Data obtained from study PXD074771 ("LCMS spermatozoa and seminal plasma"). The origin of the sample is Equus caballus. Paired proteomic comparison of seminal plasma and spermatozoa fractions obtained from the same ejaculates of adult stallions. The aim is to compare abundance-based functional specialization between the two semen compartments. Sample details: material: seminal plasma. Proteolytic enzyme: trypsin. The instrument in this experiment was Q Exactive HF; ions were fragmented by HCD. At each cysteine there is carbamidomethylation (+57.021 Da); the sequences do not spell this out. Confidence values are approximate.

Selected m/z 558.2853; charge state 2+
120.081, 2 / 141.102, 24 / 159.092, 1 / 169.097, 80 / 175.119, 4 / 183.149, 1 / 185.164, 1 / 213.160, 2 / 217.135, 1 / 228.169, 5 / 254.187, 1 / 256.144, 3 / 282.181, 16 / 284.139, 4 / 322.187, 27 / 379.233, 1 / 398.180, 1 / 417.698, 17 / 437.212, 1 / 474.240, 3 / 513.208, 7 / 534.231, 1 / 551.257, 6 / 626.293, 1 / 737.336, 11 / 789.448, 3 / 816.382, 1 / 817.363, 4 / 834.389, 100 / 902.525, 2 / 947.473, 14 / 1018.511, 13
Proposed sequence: PALPWNDFR, 0.99
Elemental formula: C53H74N14O13
Theoretical neutral mass: 1114.5560 Da
Precursor error: +0.1 ppm
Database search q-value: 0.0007
Measured neutral mass: 1114.556 Da
What each peak is:
Imm-F 120.081
a2 141.102
Imm-W 159.092
b2 169.097
y1 175.119
a3 254.187
internal PW-CO 256.144
b3 282.181
internal PW 284.139
y2 322.187
b4 379.233
internal PWN 398.180
y6 2+ 417.698
y3 437.212
y7 2+ 474.240
internal PWND 513.208
y4-NH3 534.231
y4 551.257
y5 737.336
y6-H2O 816.382
y6-NH3 817.363
y6 834.389
y7 947.473
y8 1018.511